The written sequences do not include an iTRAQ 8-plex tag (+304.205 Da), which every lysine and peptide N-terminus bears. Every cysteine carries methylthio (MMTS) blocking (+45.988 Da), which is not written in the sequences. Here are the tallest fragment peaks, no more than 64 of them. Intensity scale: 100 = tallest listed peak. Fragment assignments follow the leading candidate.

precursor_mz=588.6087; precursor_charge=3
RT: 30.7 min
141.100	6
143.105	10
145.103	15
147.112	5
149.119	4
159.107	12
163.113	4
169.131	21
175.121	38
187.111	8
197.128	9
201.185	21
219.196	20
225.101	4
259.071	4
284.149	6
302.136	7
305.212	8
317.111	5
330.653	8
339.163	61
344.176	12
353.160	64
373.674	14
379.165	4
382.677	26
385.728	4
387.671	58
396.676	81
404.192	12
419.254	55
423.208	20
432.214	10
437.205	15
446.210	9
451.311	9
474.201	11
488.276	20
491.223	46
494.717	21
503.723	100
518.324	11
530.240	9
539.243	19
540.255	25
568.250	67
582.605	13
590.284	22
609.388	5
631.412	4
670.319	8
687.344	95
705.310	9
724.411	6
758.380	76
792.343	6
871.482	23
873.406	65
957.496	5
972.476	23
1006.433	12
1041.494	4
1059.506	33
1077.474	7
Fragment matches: 175.121 is y1 +R, 404.192 is y4 +GGD, 491.223 is y5 +S, 590.284 is y6 +V, 687.344 is y7 +P, 344.176 is y7++, 758.380 is y8 +A, 873.406 is y9 +D, 437.205 is y9++, 972.476 is y10 +V, 1059.506 is y11 +S, 419.254 is b1 +N, 568.250 is b2 +C, 705.310 is b3 +H, 353.160 is b3++, 792.343 is b4 +S, 396.676 is b4++, 446.210 is b5++ +V, 1006.433 is b6 +D, 503.723 is b6++, 1077.474 is b7 +A, 539.243 is b7++, 474.201 is y5-NH3, 670.319 is y7-NH3, 1041.494 is y11-H2O, 387.671 is b4-H2O++, 494.717 is b6-H2O++, 530.240 is b7-H2O++, 540.255 is a2, 582.605 is p-H2O+++, 197.128 is PV internal, 225.101 is HS internal, 302.136 is SVD internal, 317.111 is SGGD internal, 305.212 is cleaved tag
Putative peptide: NCHSVDAPVSGGDR 99%
Precursor mass error: +0.5 ppm
Explained intensity: 74%
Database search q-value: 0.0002

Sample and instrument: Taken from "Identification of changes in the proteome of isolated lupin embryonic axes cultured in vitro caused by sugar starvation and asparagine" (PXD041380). Organisms in this study: Lupinus albus and Lupinus mutabilis. The sample: material: embryonic axes; time: 96 h in vitro culture; medium: Heller medium. Peptides were produced with trypsin as the protease. These spectra were measured on Q Exactive.